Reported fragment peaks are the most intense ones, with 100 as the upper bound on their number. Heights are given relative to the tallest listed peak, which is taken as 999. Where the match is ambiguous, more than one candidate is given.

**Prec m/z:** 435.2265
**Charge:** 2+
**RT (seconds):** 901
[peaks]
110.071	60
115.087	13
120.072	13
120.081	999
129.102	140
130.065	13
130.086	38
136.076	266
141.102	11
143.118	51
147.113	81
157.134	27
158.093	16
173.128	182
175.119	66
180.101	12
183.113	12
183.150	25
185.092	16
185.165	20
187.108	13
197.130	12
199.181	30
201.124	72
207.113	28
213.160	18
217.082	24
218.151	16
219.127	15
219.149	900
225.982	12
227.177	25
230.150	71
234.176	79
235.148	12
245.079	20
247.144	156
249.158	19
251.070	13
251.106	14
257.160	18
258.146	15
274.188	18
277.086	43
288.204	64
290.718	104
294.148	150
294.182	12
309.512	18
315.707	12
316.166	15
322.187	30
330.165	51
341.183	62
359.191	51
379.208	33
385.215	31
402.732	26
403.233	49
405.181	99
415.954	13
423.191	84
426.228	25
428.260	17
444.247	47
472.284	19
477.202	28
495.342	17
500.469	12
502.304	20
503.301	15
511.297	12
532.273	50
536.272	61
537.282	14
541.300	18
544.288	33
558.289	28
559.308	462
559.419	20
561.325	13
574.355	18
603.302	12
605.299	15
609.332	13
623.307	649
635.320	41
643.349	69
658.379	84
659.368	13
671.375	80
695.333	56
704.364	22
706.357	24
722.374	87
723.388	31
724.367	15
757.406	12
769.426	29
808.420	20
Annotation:
147.113,y1 +K
294.148,y2 +M[+15.9949]
423.191,y3 +E
536.272,y4 +I
623.307,y5 +S
722.374,y6 +V
247.144,b2 +FV
129.102,y1-H2O
130.086,y1-NH3
230.150,y2-CH4SO
359.191,y3-CH4SO
405.181,y3-H2O
559.308,y5-CH4SO
605.299,y5-H2O
658.379,y6-CH4SO
704.364,y6-H2O
316.166,b3-H2O
558.289,b5-H2O
219.149,a2
173.128,internal SI-CO
183.113,internal SI-H2O
187.108,internal VS
201.124,internal SI
277.086,internal EM[+15.9949]
330.165,internal SIE
477.202,internal SIEM[+15.9949]
120.081,immonium F
Plausible peptides:
1. FVSIEM[+15.9949]K (99%)
Modifications: oxidation on M6
Molecular formula: C39H64N8O12S
Precursor error: +2.3 ppm
Intensity explained: 67%
Cleavages seen: 6 of 6
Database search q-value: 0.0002
Looks chimeric with: RKPILYEDLR (3+, m/z 434.92): y1 175.119, y2 288.204, y3 403.233, b4 495.342, y4 532.273, y5 695.333, y6 808.420

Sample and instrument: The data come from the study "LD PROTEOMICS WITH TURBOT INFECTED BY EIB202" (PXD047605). The analysed material came from Scophthalmus maximus. Conditions of this sample: material: liver lipid droplets; time: 48 hours post-injection; treatment: PBS injection (control). For digestion, trypsin was used. The measurements used Q Exactive HF as the mass spectrometer and HCD for fragmentation.